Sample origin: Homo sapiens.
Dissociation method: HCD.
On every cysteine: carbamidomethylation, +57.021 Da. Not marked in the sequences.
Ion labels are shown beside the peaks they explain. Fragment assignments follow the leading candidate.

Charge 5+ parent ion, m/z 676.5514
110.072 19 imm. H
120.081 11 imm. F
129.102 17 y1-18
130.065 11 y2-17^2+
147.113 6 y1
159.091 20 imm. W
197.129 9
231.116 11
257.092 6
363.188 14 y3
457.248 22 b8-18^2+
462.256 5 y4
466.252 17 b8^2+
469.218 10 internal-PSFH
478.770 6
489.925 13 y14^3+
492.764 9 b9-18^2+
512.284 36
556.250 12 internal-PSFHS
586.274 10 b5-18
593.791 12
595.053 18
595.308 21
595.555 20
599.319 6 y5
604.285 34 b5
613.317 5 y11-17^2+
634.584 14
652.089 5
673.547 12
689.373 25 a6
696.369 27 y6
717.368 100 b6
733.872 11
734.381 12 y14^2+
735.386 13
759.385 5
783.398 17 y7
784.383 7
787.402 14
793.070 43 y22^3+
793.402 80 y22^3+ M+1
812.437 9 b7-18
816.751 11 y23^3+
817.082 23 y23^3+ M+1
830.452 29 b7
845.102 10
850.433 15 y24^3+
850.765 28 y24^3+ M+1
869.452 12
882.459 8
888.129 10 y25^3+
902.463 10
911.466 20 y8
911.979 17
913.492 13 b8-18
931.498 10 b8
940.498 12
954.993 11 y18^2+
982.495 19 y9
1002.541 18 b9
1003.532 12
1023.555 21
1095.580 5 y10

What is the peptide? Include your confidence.
RWSSSLLTAPSFHSPEKPGAFLAQSPHVSEK
Match confidence: 0.99
Next best: n/a

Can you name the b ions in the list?
b5, b6, b7, b8 and b9.

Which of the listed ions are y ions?
y1, y3, y4, y5, y6, y7, y8, y9, y10, y14, y18, y22, y23, y24 and y25.

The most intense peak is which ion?
Peak m/z 717.368 -> b6: the first 6 residues (RWSSSL), charge 1+.

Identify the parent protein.
Protein FAM90A1 (FAM90A1, Q86YD7), residues 403 to 433.